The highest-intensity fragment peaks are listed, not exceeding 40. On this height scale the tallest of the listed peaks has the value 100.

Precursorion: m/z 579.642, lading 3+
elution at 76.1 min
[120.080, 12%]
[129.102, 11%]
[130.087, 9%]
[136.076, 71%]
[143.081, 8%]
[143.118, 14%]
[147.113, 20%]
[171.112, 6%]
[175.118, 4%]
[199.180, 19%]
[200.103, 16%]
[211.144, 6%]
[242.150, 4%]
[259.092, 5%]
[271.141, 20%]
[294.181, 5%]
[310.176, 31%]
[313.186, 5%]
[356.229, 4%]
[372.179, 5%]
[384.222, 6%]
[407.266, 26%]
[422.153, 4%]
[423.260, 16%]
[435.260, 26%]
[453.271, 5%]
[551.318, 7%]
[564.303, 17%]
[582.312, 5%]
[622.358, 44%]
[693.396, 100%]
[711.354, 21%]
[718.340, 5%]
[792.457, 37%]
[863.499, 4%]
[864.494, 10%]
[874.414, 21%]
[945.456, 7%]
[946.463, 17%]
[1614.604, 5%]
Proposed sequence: EPLIEEYAVAAQIYK, 99%
Modified residues: none; Elemental formula: C81H125N17O25; Calculated monoisotopic mass: 1735.9033 Da; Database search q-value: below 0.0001; Species: Sordaria macrospora; Observed mass: 1735.904 Da; Stretches of unproven order: E1-I4
Peak labels: 147.11: y1 | 310.18: y2 | 423.26: y3 | 551.32: y4 | 622.36: y5 | 693.40: y6 | 792.46: y7 | 863.50: y8 | 453.27: b4 | 582.31: b5 | 711.35: b6 | 874.41: b7 | 945.46: b8 | 129.10: y1-H2O | 130.09: y1-NH3 | 435.26: b4-H2O | 564.30: b5-H2O | 143.08: int. AA | 143.12: int. AV-CO | 171.11: int. AV | 200.10: int. AQ | 211.14: int. PL | 242.15: int. QI | 259.09: int. EE | 271.14: int. AAQ | 313.19: int. AQI | 372.18: int. IEE | 384.22: int. AAQI | 422.15: int. EEY | 136.08: immonium Y

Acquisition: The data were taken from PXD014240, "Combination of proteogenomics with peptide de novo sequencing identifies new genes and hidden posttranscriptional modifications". Species of origin: Sordaria macrospora. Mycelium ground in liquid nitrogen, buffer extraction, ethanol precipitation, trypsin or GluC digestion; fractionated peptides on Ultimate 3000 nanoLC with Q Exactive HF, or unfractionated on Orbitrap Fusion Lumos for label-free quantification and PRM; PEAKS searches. Proteins were subjected to digestion with trypsin.